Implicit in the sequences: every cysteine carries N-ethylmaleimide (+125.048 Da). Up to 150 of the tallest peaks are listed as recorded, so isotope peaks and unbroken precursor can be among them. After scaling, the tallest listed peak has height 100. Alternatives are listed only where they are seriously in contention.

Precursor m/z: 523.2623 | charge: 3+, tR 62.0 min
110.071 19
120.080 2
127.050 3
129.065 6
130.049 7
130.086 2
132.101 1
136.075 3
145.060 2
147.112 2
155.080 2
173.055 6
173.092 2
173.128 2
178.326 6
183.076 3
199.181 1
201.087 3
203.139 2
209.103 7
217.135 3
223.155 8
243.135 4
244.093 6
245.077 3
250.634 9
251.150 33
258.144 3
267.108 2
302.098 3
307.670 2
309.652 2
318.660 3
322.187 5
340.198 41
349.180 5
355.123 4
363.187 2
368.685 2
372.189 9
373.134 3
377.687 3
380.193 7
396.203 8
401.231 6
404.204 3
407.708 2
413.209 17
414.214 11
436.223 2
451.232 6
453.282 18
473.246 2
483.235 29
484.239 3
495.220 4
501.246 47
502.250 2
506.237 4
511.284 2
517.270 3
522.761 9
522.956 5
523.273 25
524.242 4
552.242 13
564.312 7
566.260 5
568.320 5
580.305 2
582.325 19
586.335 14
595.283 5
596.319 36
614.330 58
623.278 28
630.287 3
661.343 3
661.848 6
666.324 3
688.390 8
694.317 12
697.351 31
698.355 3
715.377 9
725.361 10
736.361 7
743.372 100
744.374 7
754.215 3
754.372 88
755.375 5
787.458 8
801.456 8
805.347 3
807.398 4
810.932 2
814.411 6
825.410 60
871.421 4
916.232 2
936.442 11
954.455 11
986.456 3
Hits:
* HLYSLEAGDEIHAL: very high
Chemical formula: C70H106N18O23; Calculated mass: 1566.7678 Da; Cleavages seen: 11 of 13; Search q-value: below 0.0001; Precursor neutral mass: 1566.765 Da; Order not fixed by the main ion series: H1-L2, Y3-S4
Explained peaks: 743.37 (b6); 754.37 (y7); 825.41 (y8); 614.33 (b5); 501.25 (b4); 340.20 (y3); 596.32 (b5-H2O); 251.15 (b2); 697.35 (y6); 483.24 (b4-H2O); 110.07 (immonium H); 582.33 (y5); 453.28 (y4); 413.21 (y8++); 586.34 (a5); 954.46 (y9); 936.44 (y9-H2O); 725.36 (b6-H2O); 715.38 (a6); 372.19 (b6++); 396.20 (b3-H2O); 223.16 (a2); 744.37 (b6 13C); 564.31 (y5-H2O); 380.19 (internal-EIH); 736.36 (y7-H2O); 209.10 (internal-HA); 814.41 (b7); 173.06 (internal-GD); 244.09 (internal-AGD); 129.07 (internal-AG); 451.23 (internal-EIHA); 322.19 (y3-H2O); 349.18 (y6++); 755.38 (y7 13C); 495.22 (internal-DEIH); 807.40 (y8-H2O); 243.14 (internal-LE); 373.13 (internal-EAGD); 201.09 (internal-EA); 245.08 (internal-DE); 302.10 (internal-GDE); 986.46 (b9); 377.69 (y7++); 404.20 (y8-H2O++); 136.08 (immonium Y); 698.36 (y6 13C); 484.24 (b4-H2O 13C); 183.08 (internal-EA-H2O); 407.71 (b7++); 145.06 (internal-GD-CO); 363.19 (b6-H2O++); 173.09 (internal-EA-CO); 436.22 (b8++); 307.67 (b5++); 502.25 (b4 13C); 203.14 (y2); 368.69 (y7-H2O++); 132.10 (y1)

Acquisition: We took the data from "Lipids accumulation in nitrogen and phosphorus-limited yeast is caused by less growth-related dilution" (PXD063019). Species listed for the study: Yarrowia lipolytica and Rhodotorula toruloides. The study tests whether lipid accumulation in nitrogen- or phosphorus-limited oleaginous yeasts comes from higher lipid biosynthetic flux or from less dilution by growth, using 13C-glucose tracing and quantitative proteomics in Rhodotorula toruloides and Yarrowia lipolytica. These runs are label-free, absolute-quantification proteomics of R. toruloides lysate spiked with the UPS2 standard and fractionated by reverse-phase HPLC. The sample: strain: IFO0880; material: cells; method: label-free data-dependent acquisition, Orbitrap Fusion Lumos. The peptides result from digestion with trypsin. The peptide ions were fragmented by HCD.